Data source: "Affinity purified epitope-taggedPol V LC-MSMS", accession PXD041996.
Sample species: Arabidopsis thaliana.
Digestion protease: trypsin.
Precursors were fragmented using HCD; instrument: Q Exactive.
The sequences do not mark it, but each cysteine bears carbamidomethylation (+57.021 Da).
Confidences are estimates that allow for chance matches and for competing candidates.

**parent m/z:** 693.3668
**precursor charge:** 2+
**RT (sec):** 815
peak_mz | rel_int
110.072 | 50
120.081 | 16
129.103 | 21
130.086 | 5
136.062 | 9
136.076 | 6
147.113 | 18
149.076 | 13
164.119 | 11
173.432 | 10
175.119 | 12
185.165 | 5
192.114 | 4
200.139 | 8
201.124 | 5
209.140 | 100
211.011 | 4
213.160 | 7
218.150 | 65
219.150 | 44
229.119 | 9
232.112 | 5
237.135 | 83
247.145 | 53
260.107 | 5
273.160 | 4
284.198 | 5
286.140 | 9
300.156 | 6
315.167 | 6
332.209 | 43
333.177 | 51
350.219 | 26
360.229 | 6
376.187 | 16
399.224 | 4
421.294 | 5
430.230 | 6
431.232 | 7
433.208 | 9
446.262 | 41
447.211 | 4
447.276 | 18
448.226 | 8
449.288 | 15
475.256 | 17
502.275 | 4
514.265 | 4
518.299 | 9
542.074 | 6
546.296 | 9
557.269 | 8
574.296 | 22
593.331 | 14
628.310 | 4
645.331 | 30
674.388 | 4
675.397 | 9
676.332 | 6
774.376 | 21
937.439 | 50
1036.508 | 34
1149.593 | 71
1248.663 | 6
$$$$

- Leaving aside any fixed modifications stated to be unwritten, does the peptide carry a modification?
  No, nothing to report.

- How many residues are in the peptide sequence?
  The peptide has 13 residues.

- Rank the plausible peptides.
  HVLVYEAPSASGR
Chance of being right: 99%
Next best: none

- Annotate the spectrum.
  175.119 → y1
574.296 → y6
645.331 → y7
774.376 → y8
937.439 → y9
1036.508 → y10
1149.593 → y11
1248.663 → y12
237.135 → b2
350.219 → b3
449.288 → b4
557.269 → y6-NH3
628.310 → y7-NH3
332.209 → b3-H2O
209.140 → a2
421.294 → a4
185.165 → int. VL-CO
213.160 → int. VL
110.072 → imm H
136.076 → imm Y

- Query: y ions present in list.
  y1, y6, y7, y8, y9, y10, y11 and y12.

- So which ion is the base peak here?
  Ion a2 is the peak at m/z 209.140: the first 2 residues (HV), charge 1+, minus CO.

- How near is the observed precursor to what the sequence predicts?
  Referenced to the computed m/z of 693.3622, the error is +6.6 ppm.

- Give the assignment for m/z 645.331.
  mz=645.331; ion=y7; description=the last 7 residues (APSASGR), charge 1+